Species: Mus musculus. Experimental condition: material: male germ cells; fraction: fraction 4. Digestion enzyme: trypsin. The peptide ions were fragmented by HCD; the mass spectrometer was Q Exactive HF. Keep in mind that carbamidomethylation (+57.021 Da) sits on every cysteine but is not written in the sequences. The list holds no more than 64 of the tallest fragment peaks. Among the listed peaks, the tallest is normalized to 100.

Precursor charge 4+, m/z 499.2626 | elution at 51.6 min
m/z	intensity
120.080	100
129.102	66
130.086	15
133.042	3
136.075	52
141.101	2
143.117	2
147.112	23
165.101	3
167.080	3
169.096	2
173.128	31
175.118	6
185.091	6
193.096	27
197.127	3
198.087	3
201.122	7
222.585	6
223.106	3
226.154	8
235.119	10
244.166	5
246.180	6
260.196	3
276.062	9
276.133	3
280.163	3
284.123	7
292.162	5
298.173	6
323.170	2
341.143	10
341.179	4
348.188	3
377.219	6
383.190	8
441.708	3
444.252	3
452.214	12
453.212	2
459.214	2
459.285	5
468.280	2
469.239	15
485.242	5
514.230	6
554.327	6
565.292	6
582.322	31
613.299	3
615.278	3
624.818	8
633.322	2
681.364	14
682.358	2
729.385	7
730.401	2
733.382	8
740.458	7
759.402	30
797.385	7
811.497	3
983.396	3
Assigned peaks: 147.112 y(1)+ +K, 246.180 y(2)+ +V, 377.219 y(3)+ +M, 759.402 y(7)+, 444.252 y(8)++ +K, 633.322 y(11)++ +QSY, 226.154 b(2)+ +KP, 341.179 b(3)+ +D, 469.239 b(4)+ +Q, 235.119 b(4)++, 582.322 b(5)+ +I, 729.385 b(6)+ +F, 129.102 y(1)-H2O+, 130.086 y(1)-NH3+, 624.818 y(11)-NH3++, 323.170 b(3)-H2O+, 452.214 b(4)-NH3+, 565.292 b(5)-NH3+, 554.327 a(5)+, 276.133 int. FQ, 284.123 int. PGE, 292.162 int. YK, 341.143 int. PDQ, 383.190 int. PGEV, 514.230 int. PGEVM, 613.299 int. PGEVMV, 120.080 immonium F, 136.075 immonium Y
Peptide: KPDQIFQSYKPGEVMVK
Certainty: almost certain
Mods: none
Chemical formula: C91H144N22O26S
Bonds covered: 10 of 16
Protein match: Ubiquitin carboxyl-terminal hydrolase 47 (Usp47, Q8BY87)
Species: Mus musculus
Order taken from the database: K1-P2, Q7-Y9, P11-V14